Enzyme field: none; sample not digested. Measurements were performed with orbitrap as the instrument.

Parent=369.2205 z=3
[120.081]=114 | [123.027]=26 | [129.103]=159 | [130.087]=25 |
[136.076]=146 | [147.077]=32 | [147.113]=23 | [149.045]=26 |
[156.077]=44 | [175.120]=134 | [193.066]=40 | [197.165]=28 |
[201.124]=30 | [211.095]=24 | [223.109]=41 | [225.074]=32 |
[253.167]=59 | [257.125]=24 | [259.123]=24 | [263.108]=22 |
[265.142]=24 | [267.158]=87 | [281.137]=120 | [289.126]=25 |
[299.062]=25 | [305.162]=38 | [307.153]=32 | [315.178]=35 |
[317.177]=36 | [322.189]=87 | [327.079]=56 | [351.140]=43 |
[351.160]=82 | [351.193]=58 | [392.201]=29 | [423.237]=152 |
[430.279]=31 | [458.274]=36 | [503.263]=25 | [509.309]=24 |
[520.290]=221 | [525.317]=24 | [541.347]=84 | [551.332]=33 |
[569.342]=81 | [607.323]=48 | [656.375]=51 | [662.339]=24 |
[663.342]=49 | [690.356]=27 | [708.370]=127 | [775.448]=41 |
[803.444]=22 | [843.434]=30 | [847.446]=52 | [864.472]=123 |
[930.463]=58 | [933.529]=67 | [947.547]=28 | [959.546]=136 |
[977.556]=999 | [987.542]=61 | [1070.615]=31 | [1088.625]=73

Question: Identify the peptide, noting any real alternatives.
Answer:
- KIRTSPTFR [0.99]

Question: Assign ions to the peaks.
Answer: 120.081 = imm(F), 175.120 = y(1), 305.162 = y(2)-NH3, 322.189 = y(2), 423.237 = y(3), 458.274 = int(IRTS), 503.263 = y(4)-NH3, 520.290 = y(4), 569.342 = b(5)-NH3, 607.323 = y(5), 690.356 = y(6)-H2O, 708.370 = y(6), 847.446 = y(7)-NH3, 864.472 = y(7), 959.546 = y(8)-H2O, 977.556 = y(8)

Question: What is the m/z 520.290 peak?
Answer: m/z 520.290 is identified as y(4), representing the last 4 residues (PTFR), charge 1+.

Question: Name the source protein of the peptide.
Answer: Large ribosomal subunit protein uL23 (RPL23A, P62750), residues 39 to 47.

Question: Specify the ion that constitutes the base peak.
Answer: Peak m/z 977.556 -> y(8): the last 8 residues (IRTSPTFR), charge 1+.